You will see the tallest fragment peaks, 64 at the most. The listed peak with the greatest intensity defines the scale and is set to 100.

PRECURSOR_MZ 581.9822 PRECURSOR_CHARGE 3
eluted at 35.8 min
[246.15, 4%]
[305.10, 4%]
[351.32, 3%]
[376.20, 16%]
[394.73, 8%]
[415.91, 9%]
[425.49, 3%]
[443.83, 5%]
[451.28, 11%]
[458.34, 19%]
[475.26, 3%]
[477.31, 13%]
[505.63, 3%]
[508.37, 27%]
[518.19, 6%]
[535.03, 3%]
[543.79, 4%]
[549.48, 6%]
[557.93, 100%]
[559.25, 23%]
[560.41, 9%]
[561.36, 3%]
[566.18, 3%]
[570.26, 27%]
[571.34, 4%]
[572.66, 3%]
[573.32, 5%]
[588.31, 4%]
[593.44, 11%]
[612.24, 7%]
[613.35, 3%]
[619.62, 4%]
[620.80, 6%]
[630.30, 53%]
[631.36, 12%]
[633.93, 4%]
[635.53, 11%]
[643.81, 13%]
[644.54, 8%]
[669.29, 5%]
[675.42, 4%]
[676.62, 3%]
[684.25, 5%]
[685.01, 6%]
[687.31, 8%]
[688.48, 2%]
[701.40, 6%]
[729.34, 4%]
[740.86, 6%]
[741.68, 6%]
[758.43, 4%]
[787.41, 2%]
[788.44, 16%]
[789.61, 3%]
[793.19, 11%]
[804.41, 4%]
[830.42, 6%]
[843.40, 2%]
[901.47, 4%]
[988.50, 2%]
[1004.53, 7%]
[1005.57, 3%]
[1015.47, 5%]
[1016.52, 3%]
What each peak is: 246.15 = y2, 559.25 = y5, 630.30 = y6, 729.34 = y7, 843.40 = y8, 635.53 = y12²⁺, 475.26 = b2, 588.31 = b3, 701.40 = b4, 830.42 = b5, 415.91 = b5²⁺, 901.47 = b6, 451.28 = b6²⁺, 1015.47 = b7, 508.37 = b7²⁺, 557.93 = b8²⁺, 593.44 = b9²⁺, 643.81 = b10²⁺, 560.41 = y5 isotope, 631.36 = y6 isotope, 1016.52 = b7 isotope
Putative peptide: (+229.16)-MNIIEANVATPDAR (0.99)
Modifications: a TMT 6/10/11-plex tag on the N-terminus
Precursor error: +3.4 ppm
Intensity explained: 55%
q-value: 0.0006
Source protein: 6,7-dimethyl-8-ribityllumazine synthase (ribH, P61717)
Measured neutral mass: 1742.925 Da
Order not shown by the fragments: M1-N2, P11-D12, A13-R14

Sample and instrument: The specimen is from Escherichia coli. The sample: strain: DH5-alpha; material: cell lysate digest; medium: LB broth. Protein digestion was performed with trypsin. The measurements used Orbitrap Fusion as the mass spectrometer and CID for fragmentation. MS2 resolution: low (0.5 m/z tolerance).